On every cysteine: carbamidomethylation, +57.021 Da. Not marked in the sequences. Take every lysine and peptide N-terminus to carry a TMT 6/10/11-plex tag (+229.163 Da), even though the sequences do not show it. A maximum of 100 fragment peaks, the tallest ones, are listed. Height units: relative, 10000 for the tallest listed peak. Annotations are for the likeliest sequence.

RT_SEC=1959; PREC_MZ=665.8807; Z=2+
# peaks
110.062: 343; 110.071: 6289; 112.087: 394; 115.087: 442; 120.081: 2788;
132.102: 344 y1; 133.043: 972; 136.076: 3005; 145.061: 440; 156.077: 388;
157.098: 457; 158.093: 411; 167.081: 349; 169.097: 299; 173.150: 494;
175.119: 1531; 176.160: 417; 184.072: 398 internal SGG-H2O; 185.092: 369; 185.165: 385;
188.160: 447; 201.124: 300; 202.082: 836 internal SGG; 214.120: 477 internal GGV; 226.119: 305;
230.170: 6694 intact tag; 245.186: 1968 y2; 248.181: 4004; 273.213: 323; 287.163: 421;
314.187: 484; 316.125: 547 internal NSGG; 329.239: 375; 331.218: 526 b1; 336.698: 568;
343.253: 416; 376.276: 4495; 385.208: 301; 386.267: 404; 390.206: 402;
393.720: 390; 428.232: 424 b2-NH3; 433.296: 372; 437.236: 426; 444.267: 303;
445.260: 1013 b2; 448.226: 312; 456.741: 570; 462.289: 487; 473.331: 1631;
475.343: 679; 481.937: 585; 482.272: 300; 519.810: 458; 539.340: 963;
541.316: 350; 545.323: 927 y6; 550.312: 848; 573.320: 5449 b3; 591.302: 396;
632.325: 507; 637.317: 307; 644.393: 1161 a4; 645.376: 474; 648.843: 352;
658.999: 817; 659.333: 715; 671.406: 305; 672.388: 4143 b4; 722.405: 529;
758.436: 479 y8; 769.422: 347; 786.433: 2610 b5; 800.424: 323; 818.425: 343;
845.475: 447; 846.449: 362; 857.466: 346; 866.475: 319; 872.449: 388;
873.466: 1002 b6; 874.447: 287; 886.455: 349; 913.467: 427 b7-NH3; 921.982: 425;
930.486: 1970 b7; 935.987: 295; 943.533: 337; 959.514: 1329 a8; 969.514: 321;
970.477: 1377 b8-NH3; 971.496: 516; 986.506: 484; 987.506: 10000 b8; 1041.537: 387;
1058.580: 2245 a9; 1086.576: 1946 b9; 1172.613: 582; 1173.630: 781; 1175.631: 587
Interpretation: TNQVNSGGVLL (prob. 99%)
Elemental formula: C54[13C]4H100N15[15N]O19; Calculated monoisotopic mass: 1329.7455 Da; Intensity explained: 47%; Bond coverage: 10 of 10; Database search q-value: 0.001; Measured neutral mass: 1329.747 Da; Specificity: one end was not made by the enzyme; Order taken from the database: none

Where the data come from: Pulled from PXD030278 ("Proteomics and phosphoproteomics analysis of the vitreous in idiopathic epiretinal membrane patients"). Material from Homo sapiens was analysed. Sample details: material: vitreous humor. Protease: trypsin. Data were collected with HCD fragmentation on Orbitrap Exploris 480.